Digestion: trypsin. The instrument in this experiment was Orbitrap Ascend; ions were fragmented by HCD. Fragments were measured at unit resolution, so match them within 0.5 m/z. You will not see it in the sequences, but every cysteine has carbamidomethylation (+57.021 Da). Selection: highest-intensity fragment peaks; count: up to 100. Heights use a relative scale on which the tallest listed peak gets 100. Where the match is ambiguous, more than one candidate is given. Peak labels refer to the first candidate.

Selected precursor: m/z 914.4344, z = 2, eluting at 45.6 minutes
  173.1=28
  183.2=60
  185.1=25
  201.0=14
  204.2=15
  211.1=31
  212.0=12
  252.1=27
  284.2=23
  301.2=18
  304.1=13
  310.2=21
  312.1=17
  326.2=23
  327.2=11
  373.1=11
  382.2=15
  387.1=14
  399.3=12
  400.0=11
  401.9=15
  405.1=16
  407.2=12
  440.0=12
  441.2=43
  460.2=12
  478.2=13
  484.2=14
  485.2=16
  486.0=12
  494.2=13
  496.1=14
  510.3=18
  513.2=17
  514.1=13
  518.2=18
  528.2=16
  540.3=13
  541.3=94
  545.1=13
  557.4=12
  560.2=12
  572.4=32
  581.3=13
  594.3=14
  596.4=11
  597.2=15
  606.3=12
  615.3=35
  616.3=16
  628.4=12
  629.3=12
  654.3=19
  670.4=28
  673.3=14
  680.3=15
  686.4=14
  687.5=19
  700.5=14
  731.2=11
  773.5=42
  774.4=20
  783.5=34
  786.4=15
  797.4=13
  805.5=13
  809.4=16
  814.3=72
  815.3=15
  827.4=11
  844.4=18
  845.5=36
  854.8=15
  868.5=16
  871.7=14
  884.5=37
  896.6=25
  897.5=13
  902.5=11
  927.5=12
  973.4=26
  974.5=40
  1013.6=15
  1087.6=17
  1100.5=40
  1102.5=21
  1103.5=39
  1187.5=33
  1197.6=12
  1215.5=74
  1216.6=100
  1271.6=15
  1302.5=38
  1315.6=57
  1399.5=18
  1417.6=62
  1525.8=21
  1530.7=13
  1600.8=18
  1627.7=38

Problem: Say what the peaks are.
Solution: 185.1: y1; 541.3: y4; 670.4: y5; 783.5: y6; 884.5: y7; 1100.5: y9; 1187.5: y10; 594.3: y10++; 1302.5: y11; 1417.6: y12; 1530.7: y13; 1627.7: y14; 814.3: y14++; 201.0: b2; 183.2: b2-H2O; 173.1: a2

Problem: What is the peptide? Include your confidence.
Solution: TVPIDDSSETLEPVCR(+10) (99%)